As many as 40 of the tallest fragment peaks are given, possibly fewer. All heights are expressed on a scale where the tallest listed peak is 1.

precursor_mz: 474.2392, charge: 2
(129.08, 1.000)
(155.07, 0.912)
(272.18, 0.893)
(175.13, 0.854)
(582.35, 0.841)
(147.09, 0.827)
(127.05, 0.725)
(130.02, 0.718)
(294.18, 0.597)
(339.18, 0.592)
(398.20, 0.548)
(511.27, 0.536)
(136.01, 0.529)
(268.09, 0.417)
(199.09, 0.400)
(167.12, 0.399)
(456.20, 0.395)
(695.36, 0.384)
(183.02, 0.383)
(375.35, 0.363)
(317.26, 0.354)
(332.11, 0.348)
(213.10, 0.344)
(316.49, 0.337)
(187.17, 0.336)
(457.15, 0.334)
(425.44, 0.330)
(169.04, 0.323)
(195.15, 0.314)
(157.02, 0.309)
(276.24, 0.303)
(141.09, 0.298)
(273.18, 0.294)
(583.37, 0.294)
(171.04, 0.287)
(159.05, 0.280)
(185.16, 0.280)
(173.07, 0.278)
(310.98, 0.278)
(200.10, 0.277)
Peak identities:
175.13  y1 +R
272.18  y2 +P
155.07  b2 +GP
268.09  b3 +L
582.35  y5-H3PO4
695.36  y6-H3PO4
127.05  a2
425.44  precursor-H3PO4^2+
583.37  y5-H3PO4 M+1
Candidate sequences:
* GPLQS[Phospho]LPR, probability 0.99
Formula: C38H67N12O14P
Precursor error: +0.1 ppm
Measured neutral mass: 946.464 Da
Residues whose order the peaks leave open: G1-P2, Q4-L6

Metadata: The sample analysed here came from Mus musculus. Recorded on Orbitrap Fusion Lumos. Fragment tolerance: 0.5 m/z.